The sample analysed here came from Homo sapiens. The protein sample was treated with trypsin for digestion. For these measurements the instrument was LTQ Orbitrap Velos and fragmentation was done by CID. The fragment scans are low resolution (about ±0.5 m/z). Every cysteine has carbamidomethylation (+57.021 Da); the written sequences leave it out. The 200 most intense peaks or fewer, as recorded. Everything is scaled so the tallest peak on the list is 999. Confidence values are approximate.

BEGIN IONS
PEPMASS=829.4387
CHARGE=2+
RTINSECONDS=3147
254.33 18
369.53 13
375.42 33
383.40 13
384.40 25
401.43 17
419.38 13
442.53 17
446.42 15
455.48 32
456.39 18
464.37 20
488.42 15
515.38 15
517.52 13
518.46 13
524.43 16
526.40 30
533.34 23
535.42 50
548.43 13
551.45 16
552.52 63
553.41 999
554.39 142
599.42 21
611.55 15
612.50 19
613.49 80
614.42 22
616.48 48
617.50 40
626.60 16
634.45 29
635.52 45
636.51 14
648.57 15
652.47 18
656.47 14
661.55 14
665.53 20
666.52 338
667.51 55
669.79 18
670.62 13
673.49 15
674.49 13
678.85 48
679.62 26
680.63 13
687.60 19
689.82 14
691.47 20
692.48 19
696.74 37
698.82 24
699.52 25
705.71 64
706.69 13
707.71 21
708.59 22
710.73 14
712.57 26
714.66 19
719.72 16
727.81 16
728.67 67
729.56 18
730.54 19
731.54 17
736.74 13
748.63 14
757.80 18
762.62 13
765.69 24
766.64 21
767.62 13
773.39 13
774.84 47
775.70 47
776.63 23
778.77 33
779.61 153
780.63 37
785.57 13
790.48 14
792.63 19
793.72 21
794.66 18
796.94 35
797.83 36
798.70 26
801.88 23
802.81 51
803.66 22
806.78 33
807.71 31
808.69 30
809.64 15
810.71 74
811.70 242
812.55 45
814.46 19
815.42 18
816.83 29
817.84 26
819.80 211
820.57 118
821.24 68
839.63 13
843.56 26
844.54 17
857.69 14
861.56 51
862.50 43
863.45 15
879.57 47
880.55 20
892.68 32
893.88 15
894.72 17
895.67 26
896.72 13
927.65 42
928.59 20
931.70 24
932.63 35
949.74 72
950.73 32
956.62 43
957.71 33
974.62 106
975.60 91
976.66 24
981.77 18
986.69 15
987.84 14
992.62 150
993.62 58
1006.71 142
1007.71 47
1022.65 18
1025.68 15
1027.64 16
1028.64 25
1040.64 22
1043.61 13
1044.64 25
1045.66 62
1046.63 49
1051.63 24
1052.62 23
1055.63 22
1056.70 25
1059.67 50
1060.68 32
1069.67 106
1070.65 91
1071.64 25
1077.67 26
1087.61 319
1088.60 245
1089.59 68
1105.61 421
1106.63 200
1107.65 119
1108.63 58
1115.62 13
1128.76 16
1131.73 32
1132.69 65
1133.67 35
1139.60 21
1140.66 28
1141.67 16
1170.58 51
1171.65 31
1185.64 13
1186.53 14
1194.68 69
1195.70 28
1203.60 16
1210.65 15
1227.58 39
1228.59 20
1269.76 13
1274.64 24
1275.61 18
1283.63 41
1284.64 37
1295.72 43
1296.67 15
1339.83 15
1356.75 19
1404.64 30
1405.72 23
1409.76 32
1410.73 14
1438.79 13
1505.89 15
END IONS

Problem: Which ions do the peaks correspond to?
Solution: y5 553.41; y6 666.52; y7 779.61; y8 892.68; y9 949.74; y10 1006.71; y12 1194.68; y13 1295.72; b4 464.37; b9 879.57; b10 992.62; b11 1105.61; y5-H2O 535.42; y9-H2O 931.70; y9-NH3 932.63; b5-H2O 533.34; b6-H2O 634.45; b7-H2O 691.47; b9-H2O 861.56; b10-H2O 974.62; b11-H2O 1087.61; y5 isotope 554.39; y6 isotope 667.51; y7 isotope 780.63; b9 isotope 880.55; y9 isotope 950.73; b10 isotope 993.62; y10 isotope 1007.71; b11-H2O isotope 1088.60; b11 isotope 1106.63; y12 isotope 1195.70; y13 isotope 1296.67

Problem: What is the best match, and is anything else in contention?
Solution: TFNTSTGGLLLPSDTK(+6) - 0.99

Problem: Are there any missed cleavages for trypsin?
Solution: Missed sites: 0.

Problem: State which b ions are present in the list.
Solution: b4, b9, b10 and b11.